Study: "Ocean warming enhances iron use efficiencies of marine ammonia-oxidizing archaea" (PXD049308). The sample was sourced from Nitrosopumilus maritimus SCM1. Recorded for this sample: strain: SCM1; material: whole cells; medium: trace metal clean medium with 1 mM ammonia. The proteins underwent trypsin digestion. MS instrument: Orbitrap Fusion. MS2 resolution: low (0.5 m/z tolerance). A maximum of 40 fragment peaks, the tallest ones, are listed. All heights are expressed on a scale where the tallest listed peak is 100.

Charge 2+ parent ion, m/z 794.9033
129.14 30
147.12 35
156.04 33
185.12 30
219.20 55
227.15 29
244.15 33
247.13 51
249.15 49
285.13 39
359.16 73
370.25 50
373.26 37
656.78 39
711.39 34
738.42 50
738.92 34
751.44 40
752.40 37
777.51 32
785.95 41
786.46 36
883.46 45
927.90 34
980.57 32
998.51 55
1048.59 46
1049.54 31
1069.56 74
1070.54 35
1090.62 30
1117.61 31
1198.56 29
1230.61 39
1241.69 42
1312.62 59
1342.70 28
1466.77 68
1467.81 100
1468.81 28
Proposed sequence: TEQIHYDIGASVQK
Confidence in the match: 90%
Modified residues: none
Calculated monoisotopic mass: 1587.7893 Da
Cleavages seen: 4 of 13
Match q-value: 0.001
Protein match: Carbamoyltransferase (Nmar_0127, A9A1Q6)
Position in protein: 263-276
Organism: Nitrosopumilus maritimus
Ion assignments: 359.16 is b_3; 785.95 is p-H2O++; 1230.61 is y_11; 147.12 is y_1; 980.57 is y_9; 1117.61 is y_10; 129.14 is y_1-H2O; 1198.56 is b_11-NH3